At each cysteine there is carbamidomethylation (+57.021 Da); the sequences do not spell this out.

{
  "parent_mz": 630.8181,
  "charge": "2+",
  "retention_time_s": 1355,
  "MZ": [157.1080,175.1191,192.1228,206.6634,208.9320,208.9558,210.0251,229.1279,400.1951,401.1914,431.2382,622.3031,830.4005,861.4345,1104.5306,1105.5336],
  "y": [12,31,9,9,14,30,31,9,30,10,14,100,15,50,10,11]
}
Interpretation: RQDSITEANAR
Confidence: 0.90
Competing matches: none found
PTMs: none
Error: -0.1 ppm
Explained intensity: 61%
Identified fragments: y1 +R = 175.1191 | y4 +ANA = 431.2382 | y10 = 1104.5306 | b3 +RQD = 400.1951 | b7 = 830.4005 | y1-H2O = 157.1080 | y2-NH3 = 229.1279 | parent-NH3 2+ = 622.3031 | y10 iso1 = 1105.5336

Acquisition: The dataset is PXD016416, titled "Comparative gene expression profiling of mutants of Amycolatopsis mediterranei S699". The sample was taken from Amycolatopsis mediterranei S699. Sample details: material: cells. Protease: trypsin. Instrument for these spectra: Q Exactive.